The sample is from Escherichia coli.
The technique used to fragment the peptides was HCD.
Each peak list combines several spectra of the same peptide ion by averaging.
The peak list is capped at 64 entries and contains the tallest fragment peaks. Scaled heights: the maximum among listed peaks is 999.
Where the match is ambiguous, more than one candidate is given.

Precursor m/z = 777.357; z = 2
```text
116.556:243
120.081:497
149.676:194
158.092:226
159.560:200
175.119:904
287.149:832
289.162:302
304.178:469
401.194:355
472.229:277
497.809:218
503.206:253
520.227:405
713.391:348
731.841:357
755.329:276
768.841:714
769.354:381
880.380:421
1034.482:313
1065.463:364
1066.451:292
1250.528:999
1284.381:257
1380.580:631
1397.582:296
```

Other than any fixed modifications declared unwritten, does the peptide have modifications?
Yes, the peptide bears carbamidomethylation on C8 and carbamidomethylation on C10.

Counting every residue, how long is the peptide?
Peptide length = 13 residues.

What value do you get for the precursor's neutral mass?
Mass (neutral) 1552.699 Da, computed as (m/z − 1.00728) × 2.

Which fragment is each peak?
175.119  y1
289.162  y2
520.227  y4
880.380  y7
1065.463  y9
1250.528  y11
304.178  b2
1034.482  b9
158.092  y1-NH3
503.206  y4-NH3
287.149  b2-NH3
401.194  b3-NH3
472.229  b4-NH3
768.841  p-NH3(2+)
120.081  F immonium
769.354  p-NH3(2+)+i
1066.451  y9+i

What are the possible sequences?
1. FRNAGQTC[Carbamidomethyl]VC[Carbamidomethyl]ANR (confident)

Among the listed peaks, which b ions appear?
b2 and b9.

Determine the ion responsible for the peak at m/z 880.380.
The signal at m/z 880.380 is annotated y7: the last 7 residues (TCVCANR), charge 1+.

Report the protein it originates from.
Succinate-semialdehyde dehydrogenase [NADP(+)] GabD (gabD, P25526), residues 282 to 294.